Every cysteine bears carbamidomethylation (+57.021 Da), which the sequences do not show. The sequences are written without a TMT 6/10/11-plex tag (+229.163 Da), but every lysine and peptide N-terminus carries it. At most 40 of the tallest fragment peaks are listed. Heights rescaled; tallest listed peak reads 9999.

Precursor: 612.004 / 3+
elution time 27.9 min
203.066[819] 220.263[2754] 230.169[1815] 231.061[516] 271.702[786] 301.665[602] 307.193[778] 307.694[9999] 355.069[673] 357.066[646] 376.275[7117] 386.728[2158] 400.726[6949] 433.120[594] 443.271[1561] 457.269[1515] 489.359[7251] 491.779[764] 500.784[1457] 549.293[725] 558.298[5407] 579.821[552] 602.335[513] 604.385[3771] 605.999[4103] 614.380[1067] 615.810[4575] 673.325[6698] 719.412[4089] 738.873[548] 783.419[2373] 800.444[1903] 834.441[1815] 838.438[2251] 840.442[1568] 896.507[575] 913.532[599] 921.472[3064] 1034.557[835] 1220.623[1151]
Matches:
  RLDGEISDDDLK - confident
Elemental formula: C72[13C]8H134N18[15N]2O28
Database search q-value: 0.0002
Taxon: Oceanidesulfovibrio marinus
Precursor neutral mass: 1832.990 Da
Marked peaks: 307.694 b3^2; 489.359 y2; 376.275 y1; 400.726 b5^2; 673.325 b10^2; 558.298 b8^2; 615.810 b9^2; 605.999 p-H2O^3; 719.412 y4; 604.385 y3; 921.472 y6; 783.419 b5-NH3; 800.444 b5; 230.169 cleaved tag; 834.441 y5; 457.269 b6^2; 500.784 b7^2; 1220.623 y9; 614.380 b3; 1034.557 y7; 203.066 int SD; 491.779 b7-H2O^2; 549.293 b8-H2O^2; 913.532 b6; 433.120 int SDDD; 896.507 b6-NH3; 231.061 int DD

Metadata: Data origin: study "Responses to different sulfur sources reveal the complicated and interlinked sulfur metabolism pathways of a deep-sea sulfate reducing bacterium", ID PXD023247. organism=Oceanidesulfovibrio marinus. The sample: run type: fraction series; strain: CS1; material: cells. The digest was prepared with trypsin. How were the spectra acquired? On Q Exactive Plus, using HCD.